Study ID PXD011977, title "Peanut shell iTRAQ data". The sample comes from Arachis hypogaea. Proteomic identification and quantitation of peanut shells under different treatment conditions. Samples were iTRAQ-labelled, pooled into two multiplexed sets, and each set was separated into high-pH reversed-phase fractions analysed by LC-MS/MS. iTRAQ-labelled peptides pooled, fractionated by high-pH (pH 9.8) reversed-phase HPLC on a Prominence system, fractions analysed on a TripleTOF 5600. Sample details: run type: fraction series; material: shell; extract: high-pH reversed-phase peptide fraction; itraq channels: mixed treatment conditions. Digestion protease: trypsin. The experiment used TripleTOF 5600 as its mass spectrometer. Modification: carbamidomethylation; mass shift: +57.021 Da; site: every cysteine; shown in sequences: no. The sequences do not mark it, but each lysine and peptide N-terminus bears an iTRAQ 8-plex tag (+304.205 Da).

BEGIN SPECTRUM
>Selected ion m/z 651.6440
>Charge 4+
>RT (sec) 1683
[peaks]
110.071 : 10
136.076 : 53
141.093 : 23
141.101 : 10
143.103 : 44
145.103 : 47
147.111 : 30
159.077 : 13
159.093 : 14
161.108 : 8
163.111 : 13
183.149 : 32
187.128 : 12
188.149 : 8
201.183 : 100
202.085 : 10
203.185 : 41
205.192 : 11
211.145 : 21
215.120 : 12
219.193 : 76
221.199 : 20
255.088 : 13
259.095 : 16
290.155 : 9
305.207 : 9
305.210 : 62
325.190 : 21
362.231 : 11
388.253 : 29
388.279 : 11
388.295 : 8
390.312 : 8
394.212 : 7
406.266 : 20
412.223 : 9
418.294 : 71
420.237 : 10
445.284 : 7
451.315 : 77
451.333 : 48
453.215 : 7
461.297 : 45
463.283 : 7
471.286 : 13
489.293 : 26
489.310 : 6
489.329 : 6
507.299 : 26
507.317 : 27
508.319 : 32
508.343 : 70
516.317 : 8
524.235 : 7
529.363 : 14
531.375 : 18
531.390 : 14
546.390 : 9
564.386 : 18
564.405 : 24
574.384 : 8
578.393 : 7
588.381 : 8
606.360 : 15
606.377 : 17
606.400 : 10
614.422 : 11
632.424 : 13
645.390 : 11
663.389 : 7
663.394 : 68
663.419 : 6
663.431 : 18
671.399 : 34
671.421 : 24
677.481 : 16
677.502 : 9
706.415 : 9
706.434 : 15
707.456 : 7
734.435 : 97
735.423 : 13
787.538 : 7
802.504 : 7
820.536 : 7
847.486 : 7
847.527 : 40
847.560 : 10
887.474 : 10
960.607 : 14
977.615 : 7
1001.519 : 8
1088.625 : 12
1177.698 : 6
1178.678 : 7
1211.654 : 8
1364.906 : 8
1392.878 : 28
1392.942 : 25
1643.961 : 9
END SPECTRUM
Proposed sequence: TTVGALLKPLNSEYGK (0.99)
Elemental formula: C97[13C]21H199N28[15N]3O33
Matched intensity: 34%
Backbone bonds with an ion: 13 of 15
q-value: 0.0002
Neutral mass: 2602.547 Da
Order not fixed by the main ion series: P9-L10, S12-E13
Annotation: 734.435 (b5) | 451.315 (y1) | 508.343 (y2) | 663.394 (b4) | 305.210 (tag ion) | 136.076 (imm Y) | 847.527 (b6) | 671.399 (y3) | 1392.878 (b8) | 507.299 (b2) | 489.293 (b2-18) | 406.266 (b1) | 606.377 (b3) | 706.434 (a5) | 960.607 (b7) | 645.390 (b4-18) | 887.474 (y5) | 1643.961 (y9) | 1211.654 (y8) | 1001.519 (y6) | 1364.906 (a8)